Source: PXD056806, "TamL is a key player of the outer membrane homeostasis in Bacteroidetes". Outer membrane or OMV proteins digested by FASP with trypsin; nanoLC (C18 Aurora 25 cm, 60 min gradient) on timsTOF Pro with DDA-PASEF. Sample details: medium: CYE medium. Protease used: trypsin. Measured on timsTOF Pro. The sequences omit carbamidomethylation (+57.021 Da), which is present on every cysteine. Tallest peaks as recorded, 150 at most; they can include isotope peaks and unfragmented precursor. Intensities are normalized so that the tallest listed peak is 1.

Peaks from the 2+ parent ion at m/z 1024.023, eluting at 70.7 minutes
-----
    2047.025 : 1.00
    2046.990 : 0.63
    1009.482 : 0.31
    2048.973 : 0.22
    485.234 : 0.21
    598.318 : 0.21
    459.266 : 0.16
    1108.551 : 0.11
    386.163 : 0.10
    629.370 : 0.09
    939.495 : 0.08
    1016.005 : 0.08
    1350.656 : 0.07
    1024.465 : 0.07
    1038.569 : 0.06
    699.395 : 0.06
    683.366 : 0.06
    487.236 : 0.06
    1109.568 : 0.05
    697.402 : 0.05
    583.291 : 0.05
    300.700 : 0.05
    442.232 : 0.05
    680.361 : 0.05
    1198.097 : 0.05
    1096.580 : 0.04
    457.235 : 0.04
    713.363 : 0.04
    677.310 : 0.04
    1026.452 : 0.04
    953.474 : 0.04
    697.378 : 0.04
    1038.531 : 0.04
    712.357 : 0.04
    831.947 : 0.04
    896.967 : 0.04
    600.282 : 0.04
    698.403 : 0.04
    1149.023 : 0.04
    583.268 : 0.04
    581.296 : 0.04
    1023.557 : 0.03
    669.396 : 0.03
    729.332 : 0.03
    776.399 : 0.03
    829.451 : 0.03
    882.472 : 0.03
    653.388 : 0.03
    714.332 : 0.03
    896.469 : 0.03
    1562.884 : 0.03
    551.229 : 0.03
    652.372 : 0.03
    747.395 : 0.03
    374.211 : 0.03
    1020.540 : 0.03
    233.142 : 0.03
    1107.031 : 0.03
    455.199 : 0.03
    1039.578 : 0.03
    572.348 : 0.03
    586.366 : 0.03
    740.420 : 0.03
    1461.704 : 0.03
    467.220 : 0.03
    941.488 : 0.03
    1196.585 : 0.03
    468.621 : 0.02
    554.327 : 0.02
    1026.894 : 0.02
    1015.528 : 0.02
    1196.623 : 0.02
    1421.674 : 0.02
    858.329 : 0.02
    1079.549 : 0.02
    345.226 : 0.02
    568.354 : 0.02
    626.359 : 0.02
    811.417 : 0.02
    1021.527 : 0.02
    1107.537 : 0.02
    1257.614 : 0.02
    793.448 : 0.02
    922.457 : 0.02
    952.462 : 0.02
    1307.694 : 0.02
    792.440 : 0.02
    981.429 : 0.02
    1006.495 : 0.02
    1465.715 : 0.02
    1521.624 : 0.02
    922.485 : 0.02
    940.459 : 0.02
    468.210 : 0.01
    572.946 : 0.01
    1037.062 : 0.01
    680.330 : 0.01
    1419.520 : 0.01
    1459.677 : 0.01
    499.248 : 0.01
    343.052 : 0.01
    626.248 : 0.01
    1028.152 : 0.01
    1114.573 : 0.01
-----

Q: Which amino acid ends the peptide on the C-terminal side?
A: It is arginine (R).

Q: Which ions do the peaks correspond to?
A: 345.226 = y3, 459.266 = y4, 572.348 = y5, 629.370 = y6, 792.440 = y7, 952.462 = y8, 1009.482 = y9, 1108.551 = y10, 1350.656 = y12, 386.163 = b4, 485.234 = b5, 598.318 = b6, 697.378 = b7, 811.417 = b8, 939.495 = b9, 1038.569 = b10, 442.232 = y4-NH3, 467.220 = b5-H2O, 468.210 = b5-NH3, 581.296 = b6-NH3, 680.361 = b7-NH3, 922.457 = b9-NH3, 1020.540 = b10-H2O, 1021.527 = b10-NH3, 457.235 = a5, 2047.025 = precursor, 1039.578 = b10 M+1

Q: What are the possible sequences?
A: AGQEVLVNQVGCYGINLGR
P(correct): 0.99
Also possible: none